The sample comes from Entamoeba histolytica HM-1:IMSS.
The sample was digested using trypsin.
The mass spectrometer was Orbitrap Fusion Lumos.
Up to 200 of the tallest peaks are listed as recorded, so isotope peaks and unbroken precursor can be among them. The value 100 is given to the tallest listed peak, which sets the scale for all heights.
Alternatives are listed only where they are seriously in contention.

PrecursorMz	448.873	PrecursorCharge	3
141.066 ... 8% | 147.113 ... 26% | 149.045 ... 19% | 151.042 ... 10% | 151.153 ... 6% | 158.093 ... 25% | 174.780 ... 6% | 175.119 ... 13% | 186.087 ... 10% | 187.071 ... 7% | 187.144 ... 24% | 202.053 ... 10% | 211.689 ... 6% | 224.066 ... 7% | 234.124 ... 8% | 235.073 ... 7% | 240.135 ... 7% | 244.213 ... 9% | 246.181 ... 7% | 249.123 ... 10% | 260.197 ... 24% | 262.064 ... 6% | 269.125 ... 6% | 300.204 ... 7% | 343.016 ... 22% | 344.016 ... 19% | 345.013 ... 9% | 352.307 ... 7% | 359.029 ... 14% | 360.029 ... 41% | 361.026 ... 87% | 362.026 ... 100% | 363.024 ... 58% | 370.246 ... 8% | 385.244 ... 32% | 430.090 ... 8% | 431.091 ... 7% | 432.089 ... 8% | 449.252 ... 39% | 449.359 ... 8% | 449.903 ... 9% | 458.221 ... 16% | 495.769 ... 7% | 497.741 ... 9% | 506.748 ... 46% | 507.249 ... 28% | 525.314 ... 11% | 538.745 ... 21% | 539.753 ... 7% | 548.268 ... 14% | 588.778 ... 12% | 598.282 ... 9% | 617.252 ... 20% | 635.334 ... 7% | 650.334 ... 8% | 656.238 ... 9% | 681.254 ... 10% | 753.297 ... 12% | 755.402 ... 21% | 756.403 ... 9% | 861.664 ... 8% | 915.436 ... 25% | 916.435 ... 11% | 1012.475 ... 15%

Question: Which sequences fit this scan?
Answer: NAM[Oxidation]PC[Carbamidomethyl]TEHQIK (near certain)

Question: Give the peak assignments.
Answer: 147.11 y1, 260.20 y2, 525.31 y4, 755.40 y6, 915.44 y7, 458.22 y7^2, 506.75 y8^2, 186.09 b2, 370.25 y3-18, 497.74 y8-18^2, 269.13 b3-64, 158.09 a2, 753.30 int(PC[Carbamidomethyl]TEHQ), 507.25 y8^2 iso1, 756.40 y6 iso1, 916.44 y7 iso1

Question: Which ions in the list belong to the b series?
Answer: b2.

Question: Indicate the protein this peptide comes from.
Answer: Coatomer subunit beta (EHI_088220, A0A8U0WPB4), residues 60 to 70.

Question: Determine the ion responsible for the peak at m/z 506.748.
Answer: Ion: y8^2. m/z: 506.748. Corresponds to the last 8 residues (PCTEHQIK), charge 2+.